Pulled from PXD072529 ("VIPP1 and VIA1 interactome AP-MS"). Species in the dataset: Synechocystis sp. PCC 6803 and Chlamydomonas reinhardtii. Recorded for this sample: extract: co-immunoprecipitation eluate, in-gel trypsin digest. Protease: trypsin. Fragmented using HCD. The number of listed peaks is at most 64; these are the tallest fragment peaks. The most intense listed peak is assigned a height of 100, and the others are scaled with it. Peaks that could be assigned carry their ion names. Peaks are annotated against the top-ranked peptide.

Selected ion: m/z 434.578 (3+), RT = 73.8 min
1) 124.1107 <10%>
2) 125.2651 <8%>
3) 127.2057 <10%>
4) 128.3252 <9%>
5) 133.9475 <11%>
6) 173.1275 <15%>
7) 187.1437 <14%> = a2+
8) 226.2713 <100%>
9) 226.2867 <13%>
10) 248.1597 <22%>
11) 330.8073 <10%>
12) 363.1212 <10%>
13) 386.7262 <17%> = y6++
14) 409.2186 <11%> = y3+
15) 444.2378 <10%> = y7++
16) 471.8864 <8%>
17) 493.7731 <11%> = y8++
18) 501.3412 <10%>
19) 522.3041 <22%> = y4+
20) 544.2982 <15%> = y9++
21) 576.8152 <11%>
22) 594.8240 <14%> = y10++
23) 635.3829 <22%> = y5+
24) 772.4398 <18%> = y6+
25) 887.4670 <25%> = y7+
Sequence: LTTVDHLLFSR (0.99)
Chemical formula: C59H96N16O17
Calculated mass: 1300.7139 Da
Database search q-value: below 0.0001
From protein: Phytoene dehydrogenase (PDS, Q6J213)
Position in protein: 382-392
Taxon: Chlamydomonas reinhardtii